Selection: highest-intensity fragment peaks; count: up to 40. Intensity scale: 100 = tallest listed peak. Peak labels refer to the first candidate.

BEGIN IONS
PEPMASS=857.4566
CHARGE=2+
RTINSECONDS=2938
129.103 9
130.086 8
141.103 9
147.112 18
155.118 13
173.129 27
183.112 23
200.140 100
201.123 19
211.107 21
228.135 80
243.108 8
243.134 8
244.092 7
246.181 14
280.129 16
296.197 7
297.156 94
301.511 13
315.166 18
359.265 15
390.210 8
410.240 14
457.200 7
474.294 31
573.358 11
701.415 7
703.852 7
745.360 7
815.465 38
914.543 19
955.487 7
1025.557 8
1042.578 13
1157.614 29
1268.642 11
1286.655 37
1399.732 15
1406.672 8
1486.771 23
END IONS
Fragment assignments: 147.112 [y1] | 246.181 [y2] | 359.265 [y3] | 474.294 [y4] | 573.358 [y5] | 701.415 [y6] | 815.465 [y7] | 914.543 [y8] | 1042.578 [y9] | 1157.614 [y10] | 1286.655 [y11] | 1399.732 [y12] | 1486.771 [y13] | 228.135 [b2] | 315.166 [b3] | 129.103 [y1-H2O] | 130.086 [y1-NH3] | 1025.557 [y9-NH3] | 1268.642 [y11-H2O] | 211.107 [b2-NH3] | 297.156 [b3-H2O] | 410.240 [b4-H2O] | 200.140 [a2] | 173.129 [internal-LS-CO] | 183.112 [internal-LS-H2O] | 201.123 [internal-LS] | 243.108 [internal-NQ] | 243.134 [internal-IE] | 244.092 [internal-DQ] | 457.200 [internal-DQVN]
Possible peptides:
1. NLSIEDQVNQVDLVK	99%
Modifications: none
Monoisotopic mass: 1712.8945 Da
Error: +2.4 ppm
Bonds covered: 13 of 14
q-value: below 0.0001
From protein: Inosine-5'-monophosphate dehydrogenase (guaB, A0ABY6IA49)
Precursor neutral mass: 1712.899 Da

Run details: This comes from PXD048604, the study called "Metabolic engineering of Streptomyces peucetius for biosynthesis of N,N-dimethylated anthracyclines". The sample material stems from Streptomyces peucetius subsp. caesius. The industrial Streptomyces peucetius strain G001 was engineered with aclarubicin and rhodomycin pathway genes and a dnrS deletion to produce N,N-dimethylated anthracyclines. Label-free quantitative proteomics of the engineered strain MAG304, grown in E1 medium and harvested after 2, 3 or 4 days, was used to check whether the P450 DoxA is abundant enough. Enzymatic digestion was performed using trypsin. Spectra were recorded on Q Exactive HF using HCD fragmentation.